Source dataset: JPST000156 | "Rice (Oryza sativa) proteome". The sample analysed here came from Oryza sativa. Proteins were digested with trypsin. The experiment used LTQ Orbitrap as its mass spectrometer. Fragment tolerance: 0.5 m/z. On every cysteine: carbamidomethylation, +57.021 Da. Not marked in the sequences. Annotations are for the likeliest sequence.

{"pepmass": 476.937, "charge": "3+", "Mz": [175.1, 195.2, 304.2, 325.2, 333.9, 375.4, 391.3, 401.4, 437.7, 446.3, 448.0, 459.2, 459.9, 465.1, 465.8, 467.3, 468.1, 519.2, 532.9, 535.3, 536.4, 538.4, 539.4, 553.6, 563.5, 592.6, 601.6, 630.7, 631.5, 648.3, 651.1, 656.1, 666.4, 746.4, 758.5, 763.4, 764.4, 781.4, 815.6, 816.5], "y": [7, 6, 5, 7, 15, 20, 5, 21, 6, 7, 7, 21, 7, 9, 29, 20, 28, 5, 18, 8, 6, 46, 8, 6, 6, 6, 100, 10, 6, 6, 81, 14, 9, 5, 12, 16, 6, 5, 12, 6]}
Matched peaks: 175.1 [y1] | 304.2 [y2] | 375.4 [y3] | 538.4 [y4] | 666.4 [y5] | 333.9 [y5²⁺] | 781.4 [y6] | 391.3 [y6²⁺] | 448.0 [y7²⁺] | 532.9 [y9²⁺] | 601.6 [y10²⁺] | 401.4 [y10³⁺] | 651.1 [y11²⁺] | 535.3 [b5] | 446.3 [b8²⁺] | 563.5 [b10²⁺] | 763.4 [b7 or y6-H2O] | 539.4 [y4 M+1]
Top hit: KVHAVIDKYAER
Confidence: 99%
Alternative assignments: none in contention
PTMs: none | Molecular formula: C64H105N19O18 | Theoretical neutral mass: 1427.7885 Da | Share of listed intensity explained: 62% | Bond coverage: 10 of 11 | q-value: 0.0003 | Residues whose order the peaks leave open: A4-V5